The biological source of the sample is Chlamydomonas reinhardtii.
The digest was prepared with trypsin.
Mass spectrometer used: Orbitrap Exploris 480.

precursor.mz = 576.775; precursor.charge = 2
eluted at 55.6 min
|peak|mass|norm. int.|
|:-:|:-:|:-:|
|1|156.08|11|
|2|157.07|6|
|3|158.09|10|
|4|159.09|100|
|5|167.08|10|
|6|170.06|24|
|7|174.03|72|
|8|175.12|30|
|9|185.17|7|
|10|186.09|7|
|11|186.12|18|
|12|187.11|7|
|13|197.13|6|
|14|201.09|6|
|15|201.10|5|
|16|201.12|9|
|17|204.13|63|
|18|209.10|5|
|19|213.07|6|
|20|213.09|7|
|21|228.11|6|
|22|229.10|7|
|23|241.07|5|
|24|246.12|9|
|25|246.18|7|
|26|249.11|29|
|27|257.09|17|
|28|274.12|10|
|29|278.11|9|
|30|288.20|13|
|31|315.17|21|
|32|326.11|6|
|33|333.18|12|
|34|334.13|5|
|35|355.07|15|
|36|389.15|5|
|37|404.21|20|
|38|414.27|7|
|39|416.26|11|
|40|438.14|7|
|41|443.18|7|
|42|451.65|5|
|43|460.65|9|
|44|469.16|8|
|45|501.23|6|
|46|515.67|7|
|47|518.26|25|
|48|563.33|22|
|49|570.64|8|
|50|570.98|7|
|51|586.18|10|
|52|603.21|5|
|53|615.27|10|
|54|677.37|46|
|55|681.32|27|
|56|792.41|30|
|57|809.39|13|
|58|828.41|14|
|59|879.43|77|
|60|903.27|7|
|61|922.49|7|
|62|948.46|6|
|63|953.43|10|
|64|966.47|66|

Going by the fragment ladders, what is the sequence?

Given a precursor m/z of 576.775 and a charge of 2+, the neutral mass equals 1151.535 Da.

y series read C-terminus first; origin at water plus a proton (19.018):
y1 175.12: +156.10 = R
y2 288.20: +113.08 = L/I
y3 416.26: +128.06 = Q
y4 563.33: +147.07 = F
y5 677.37: +114.04 = N
y6 792.41: +115.04 = D
y7 879.43: +87.02 = S
y8 966.47: +87.04 = S
MH+ - last y ion: 186.07 = W

Peptide match WSSDNFQLR; calc. mass 1151.536 Da. Caveat: nothing in these steps tells L from I.

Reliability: 99%
Peak assignments: 159.09 (W immonium), 879.43 (y7+), 966.47 (y8+), 677.37 (y5+), 792.41 (y6+), 175.12 (y1+), 563.33 (y4+), 288.20 (y2+), 416.26 (y3+), 274.12 (b2+), 158.09 (y1-NH3+), 246.12 (a2+), 948.46 (y8-H2O+)